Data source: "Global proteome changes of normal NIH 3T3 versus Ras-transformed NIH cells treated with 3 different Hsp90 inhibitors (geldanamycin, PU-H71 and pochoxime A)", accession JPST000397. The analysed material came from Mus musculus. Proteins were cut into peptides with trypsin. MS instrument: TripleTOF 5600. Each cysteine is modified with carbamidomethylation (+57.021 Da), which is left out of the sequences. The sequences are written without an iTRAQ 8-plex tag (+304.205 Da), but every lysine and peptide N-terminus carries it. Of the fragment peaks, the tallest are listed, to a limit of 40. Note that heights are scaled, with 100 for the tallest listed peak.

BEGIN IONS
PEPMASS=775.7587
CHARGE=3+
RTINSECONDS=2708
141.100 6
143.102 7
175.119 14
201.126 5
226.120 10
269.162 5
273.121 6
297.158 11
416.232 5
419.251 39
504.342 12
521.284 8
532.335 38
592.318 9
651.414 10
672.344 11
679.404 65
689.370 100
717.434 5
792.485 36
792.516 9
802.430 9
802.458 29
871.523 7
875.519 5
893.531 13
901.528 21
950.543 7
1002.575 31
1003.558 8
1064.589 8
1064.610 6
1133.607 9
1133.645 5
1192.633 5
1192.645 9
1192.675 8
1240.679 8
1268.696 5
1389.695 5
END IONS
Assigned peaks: y1 175.12; y5 521.28; y6 592.32; y7 689.37; y8 802.46; y9 901.53; y10 1002.58; y11 1133.61; b1 419.25; b2 532.34; b3 679.40; b4 792.49; b5 893.53; b6 950.54; b7 1064.61; b8 1192.68; y7-NH3 672.34; b5-H2O 875.52; a2 504.34; a3 651.41; internal PAG 226.12; internal TGN 273.12
Rank 1: NLFLTGNQMTVLPAGAFAR 99%
Elemental formula: C98[13C]7H169N28[15N]O28S
Precursor error: -3.2 ppm
Organism: Mus musculus
Observed mass: 2324.254 Da
Order taken from the database: G15-A18